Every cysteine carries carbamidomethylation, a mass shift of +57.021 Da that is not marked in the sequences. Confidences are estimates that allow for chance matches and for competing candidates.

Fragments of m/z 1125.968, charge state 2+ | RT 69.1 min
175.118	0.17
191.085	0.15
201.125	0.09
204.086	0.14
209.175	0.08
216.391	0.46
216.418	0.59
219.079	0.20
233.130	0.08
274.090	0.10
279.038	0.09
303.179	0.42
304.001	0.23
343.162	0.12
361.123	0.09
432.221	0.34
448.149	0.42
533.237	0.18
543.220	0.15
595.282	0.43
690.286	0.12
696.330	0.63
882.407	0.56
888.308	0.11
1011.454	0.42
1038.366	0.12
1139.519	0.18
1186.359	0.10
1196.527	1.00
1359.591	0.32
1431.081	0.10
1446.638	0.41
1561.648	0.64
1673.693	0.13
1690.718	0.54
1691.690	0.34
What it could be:
- SMNDLEDSYGQEWTYEQR (0.99)
Calculated monoisotopic mass: 2249.9171 Da | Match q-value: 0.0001 | Species: Bos taurus | Neutral mass: 2249.921 Da
Explained peaks:
175.118	0.17 y1
191.085	0.15 a2
201.125	0.09 unknown
204.086	0.14 unknown
209.175	0.08 unknown
216.391	0.46 unknown
216.418	0.59 unknown
219.079	0.20 b2
233.130	0.08 unknown
274.090	0.10 unknown
279.038	0.09 unknown
303.179	0.42 y2
304.001	0.23 unknown
343.162	0.12 internal NDL
361.123	0.09 unknown
432.221	0.34 y3
448.149	0.42 b4
533.237	0.18 unknown
543.220	0.15 b5-H2O
595.282	0.43 y4
690.286	0.12 b6
696.330	0.63 y5
882.407	0.56 y6
888.308	0.11 unknown
1011.454	0.42 y7
1038.366	0.12 b9-NH3
1139.519	0.18 y8
1186.359	0.10 unknown
1196.527	1.00 y9
1359.591	0.32 y10
1431.081	0.10 unknown
1446.638	0.41 y11
1561.648	0.64 y12
1673.693	0.13 y13-NH3
1690.718	0.54 y13
1691.690	0.34 unknown

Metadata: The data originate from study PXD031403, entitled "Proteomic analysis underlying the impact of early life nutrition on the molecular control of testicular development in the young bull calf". Species of origin: Bos taurus. Sample details: material: testes parenchyma. The peptides come from proteins digested with trypsin. MS instrument: Q Exactive | fragmentation: HCD.